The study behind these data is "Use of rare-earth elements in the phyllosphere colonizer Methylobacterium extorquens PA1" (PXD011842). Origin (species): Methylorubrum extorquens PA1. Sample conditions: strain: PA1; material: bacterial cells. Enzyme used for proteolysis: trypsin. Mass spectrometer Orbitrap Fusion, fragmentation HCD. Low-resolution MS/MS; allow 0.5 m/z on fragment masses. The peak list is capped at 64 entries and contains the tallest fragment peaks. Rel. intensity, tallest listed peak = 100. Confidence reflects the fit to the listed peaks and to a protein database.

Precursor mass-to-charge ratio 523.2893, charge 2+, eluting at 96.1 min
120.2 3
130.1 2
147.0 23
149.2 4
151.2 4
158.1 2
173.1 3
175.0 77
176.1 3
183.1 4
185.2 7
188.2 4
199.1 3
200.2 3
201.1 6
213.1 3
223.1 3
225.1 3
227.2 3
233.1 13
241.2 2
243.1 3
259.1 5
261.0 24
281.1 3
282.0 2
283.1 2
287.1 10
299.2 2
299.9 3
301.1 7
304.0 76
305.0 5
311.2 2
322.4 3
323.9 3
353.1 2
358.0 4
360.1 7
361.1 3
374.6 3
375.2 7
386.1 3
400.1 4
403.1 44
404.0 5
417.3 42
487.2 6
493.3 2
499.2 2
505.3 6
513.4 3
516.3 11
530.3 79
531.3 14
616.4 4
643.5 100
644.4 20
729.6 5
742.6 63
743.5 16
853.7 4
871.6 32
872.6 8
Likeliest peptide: (carb)-MEVILLER
How sure: 85%
PTMs: carbamylation on the N-terminus
Elemental formula: C45H80N12O14S
Calculated monoisotopic mass: 1044.5638 Da
Share of listed intensity explained: 77%
Bonds covered: 5 of 7
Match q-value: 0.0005
Organism: Methylorubrum extorquens
Residues the ladder does not order: L6-R8
Ions assigned:
a1+: 147.0
y1-NH3+: 158.1
b1+ or y1+: 175.0
y2-NH3+ or b2-NH3+: 287.1
b2+ or y2+: 304.0
a3+: 375.2
b3+: 403.1
b3+ 13C: 404.0
y3+: 417.3
y4-NH3+: 513.4
b4+: 516.3
y4+: 530.3
y4+ 13C: 531.3
y5+: 643.5
y5+ 13C: 644.4
y6+: 742.6
y6+ 13C: 743.5
y7+: 871.6
y7+ 13C: 872.6